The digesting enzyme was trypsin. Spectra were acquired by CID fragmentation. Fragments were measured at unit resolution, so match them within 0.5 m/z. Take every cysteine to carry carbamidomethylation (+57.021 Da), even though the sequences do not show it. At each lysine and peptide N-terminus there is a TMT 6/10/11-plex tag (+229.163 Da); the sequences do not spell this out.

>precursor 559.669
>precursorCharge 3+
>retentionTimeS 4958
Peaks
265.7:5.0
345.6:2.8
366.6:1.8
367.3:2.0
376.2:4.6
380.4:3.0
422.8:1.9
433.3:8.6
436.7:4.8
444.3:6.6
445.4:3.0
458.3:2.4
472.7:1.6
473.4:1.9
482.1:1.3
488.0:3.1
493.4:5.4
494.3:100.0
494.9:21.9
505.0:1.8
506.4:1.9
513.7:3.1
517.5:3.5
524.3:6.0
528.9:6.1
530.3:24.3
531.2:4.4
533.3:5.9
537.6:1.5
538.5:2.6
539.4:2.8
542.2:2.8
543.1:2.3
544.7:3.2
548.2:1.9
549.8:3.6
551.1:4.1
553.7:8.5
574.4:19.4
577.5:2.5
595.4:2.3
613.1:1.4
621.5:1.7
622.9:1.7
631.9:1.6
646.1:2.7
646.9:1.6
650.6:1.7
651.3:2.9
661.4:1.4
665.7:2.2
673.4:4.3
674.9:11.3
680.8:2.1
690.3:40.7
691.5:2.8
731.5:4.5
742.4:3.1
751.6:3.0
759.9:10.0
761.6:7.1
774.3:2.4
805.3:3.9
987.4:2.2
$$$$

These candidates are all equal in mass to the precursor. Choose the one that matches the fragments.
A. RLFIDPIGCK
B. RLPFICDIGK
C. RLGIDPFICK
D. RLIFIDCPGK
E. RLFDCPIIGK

Candidate D. The b and y ions that match come to 6 for A, 6 for B, 4 for C, 17 for D and 6 for E.

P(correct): 99%
Peak labels:
- 345.6: y4^2
- 376.2: y1
- 433.3: y2
- 436.7: b5^2
- 494.3: b6^2
- 530.3: y3
- 531.2: y3+i
- 533.3: y7^2
- 553.7: parent-H2O^3
- 574.4: b7^2
- 651.3: b9^2
- 690.3: y4
- 742.4: b4-NH3
- 805.3: y5